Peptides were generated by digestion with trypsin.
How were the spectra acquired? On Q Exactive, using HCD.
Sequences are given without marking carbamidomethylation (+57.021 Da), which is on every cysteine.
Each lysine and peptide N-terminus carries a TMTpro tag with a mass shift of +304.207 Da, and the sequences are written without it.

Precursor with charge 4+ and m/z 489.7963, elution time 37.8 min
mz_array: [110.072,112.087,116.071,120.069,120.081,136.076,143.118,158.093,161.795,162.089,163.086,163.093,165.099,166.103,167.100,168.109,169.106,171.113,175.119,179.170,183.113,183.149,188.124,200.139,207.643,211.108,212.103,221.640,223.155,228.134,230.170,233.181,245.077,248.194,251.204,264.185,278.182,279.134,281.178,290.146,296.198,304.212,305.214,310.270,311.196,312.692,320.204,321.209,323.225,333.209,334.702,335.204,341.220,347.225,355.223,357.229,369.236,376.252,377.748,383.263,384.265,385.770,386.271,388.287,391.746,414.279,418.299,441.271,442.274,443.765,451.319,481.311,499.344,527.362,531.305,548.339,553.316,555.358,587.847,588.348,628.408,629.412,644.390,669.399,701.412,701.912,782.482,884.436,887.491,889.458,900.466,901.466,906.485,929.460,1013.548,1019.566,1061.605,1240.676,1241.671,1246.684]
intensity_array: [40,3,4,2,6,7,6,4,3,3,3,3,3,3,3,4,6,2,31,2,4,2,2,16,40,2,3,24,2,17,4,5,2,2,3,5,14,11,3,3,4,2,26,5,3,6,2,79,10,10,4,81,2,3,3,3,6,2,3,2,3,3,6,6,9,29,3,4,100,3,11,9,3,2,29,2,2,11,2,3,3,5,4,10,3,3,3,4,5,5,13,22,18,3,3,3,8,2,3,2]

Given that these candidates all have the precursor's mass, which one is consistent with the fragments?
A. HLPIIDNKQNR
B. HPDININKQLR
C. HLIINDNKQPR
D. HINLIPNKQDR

Option: D; peptide: HINLIPNKQDR.

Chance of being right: 99%
Peak identities:
b1 442.274
b3++ 335.204
immonium H 110.072
y1 175.119
a1 414.279
y6++ 531.305
cleaved tag 305.214
b1++ 221.640
internal-IN 228.134
internal-IN-CO 200.139
b2++ 278.182
b2 555.358
b3 669.399
b4++ 391.746
y6 1061.605
internal-PNKQD 887.491
y1-NH3 158.093
y8++ 644.390
y9++ 13C 701.912
immonium R-NH3 112.087
internal-PN 212.103
y7++ 13C 588.348
y9++ 701.412
b4 782.482
y2 290.146
a2 527.362
y7++ 587.847
internal-INL 341.220